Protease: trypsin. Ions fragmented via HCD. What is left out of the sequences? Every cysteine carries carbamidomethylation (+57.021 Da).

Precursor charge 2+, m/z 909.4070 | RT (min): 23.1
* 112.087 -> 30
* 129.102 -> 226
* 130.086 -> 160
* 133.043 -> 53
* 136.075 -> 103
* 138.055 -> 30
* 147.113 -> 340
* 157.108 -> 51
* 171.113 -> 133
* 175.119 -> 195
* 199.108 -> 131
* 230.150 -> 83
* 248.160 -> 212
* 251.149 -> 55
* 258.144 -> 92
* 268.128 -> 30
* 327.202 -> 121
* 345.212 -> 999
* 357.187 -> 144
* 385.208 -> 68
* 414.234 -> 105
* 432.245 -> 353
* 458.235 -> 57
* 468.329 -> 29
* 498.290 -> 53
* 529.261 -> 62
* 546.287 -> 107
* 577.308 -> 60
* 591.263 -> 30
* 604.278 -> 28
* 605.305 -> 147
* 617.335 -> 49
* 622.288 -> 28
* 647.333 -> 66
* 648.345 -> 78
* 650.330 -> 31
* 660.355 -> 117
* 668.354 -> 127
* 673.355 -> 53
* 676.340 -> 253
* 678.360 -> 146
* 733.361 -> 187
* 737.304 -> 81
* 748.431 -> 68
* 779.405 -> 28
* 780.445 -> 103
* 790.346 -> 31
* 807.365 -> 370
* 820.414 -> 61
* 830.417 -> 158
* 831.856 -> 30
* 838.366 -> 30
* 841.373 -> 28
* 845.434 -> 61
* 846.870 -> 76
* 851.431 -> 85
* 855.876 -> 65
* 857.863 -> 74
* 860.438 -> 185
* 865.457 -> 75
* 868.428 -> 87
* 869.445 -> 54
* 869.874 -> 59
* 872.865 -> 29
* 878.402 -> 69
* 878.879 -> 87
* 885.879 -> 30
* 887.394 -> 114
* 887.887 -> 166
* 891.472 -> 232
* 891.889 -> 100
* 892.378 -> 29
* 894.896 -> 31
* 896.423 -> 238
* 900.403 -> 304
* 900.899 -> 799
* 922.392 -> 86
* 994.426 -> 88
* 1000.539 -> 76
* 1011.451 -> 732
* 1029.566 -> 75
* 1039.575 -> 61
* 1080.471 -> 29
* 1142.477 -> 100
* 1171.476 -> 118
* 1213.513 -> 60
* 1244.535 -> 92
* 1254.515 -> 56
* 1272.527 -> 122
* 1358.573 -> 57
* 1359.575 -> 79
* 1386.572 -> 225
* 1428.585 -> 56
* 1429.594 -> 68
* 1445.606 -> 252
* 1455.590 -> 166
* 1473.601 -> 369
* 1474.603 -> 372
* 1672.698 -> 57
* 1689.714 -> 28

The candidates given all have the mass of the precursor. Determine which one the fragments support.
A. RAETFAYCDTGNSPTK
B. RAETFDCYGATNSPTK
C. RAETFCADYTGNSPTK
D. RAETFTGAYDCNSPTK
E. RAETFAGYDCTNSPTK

E, namely RAETFAGYDCTNSPTK.

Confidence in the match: 0.99
Explained peaks: y1 = 147.113, y2 = 248.160, y3 = 345.212, y4 = 432.245, y5 = 546.287, y6 = 647.333, y7 = 807.365, y8 = 922.392, y10 = 1142.477, y11 = 1213.513, b3 = 357.187, b4 = 458.235, b5 = 605.305, b6 = 676.340, b7 = 733.361, b8 = 896.423, b9 = 1011.451, b10 = 1171.476, b11 = 1272.527, b12 = 1386.572, b13 = 1473.601, b13^2+ = 737.304, y1-H2O = 129.102, y1-NH3 = 130.086, y2-H2O = 230.150, y3-H2O = 327.202, y4-H2O = 414.234, y5-NH3 = 529.261, y7-NH3 = 790.346, b9-NH3 = 994.426, b11-H2O = 1254.515, b13-H2O = 1455.590, a5 = 577.308, a6 = 648.345, a8 = 868.428, a11 = 1244.535, a12 = 1358.573, a13 = 1445.606, prec-H2O^2+ = 900.403, prec-NH3^2+ = 900.899, PT-CO internal = 171.113, PT internal = 199.108, imm R-NH3 = 112.087, imm C(cam) = 133.043, imm Y = 136.075, a12 isotope = 1359.575, b13 isotope = 1474.603